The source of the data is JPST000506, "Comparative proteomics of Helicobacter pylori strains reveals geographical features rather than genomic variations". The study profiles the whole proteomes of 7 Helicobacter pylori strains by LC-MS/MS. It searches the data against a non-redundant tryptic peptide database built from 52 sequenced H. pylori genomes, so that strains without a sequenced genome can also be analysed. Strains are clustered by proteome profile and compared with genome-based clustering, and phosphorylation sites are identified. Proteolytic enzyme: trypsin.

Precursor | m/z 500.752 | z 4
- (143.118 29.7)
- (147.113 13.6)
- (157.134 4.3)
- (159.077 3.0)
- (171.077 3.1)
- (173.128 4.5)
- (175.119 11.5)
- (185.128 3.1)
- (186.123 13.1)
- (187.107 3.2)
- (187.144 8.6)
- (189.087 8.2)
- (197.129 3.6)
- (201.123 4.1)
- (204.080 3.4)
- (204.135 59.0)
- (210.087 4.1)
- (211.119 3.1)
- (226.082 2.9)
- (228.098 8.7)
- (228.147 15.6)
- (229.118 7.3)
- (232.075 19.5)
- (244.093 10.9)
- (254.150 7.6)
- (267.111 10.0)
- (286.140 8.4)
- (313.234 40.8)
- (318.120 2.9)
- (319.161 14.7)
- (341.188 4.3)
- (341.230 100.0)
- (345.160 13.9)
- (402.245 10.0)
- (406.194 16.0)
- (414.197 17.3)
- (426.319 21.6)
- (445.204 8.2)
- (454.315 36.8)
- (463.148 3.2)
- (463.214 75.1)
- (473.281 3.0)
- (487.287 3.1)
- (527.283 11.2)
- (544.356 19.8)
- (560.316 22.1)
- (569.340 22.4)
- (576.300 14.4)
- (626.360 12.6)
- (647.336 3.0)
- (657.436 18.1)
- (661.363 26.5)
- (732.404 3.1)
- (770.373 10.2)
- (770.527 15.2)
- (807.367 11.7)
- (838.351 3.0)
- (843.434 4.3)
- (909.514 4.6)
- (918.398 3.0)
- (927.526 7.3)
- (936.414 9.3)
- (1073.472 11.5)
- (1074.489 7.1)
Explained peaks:
147.113 y1
157.134 internal-AL-CO
159.077 internal-GT
171.077 internal-TS-H2O
173.128 internal-SI-CO
185.128 internal-AL
186.123 y2-H2O
187.107 y2-NH3
189.087 internal-TS
201.123 internal-SI
204.080 internal-C[+57.0215]A-CO
204.135 y2
211.119 b2-NH3
228.147 b2
229.118 internal-LD
232.075 internal-C[+57.0215]A
267.111 internal-HE
286.140 internal-LDG
313.234 a3
319.161 y3
341.230 b3
345.160 internal-C[+57.0215]AL
406.194 y4
426.319 a4
445.204 y5-H2O
454.315 b4
463.214 y5
569.340 b5
576.300 y6
626.360 b6
647.336 y7
807.367 y8
909.514 b9-H2O
918.398 y9-H2O
927.526 b9
936.414 y9
1073.472 y10
Candidate peptides:
  RALLDGTSIHEC[+57.0215]ALGSDGK - 99%
Mods: carbamidomethylation on C12
Elemental formula: C82H138N26O30S
Precursor neutral mass: 1998.979 Da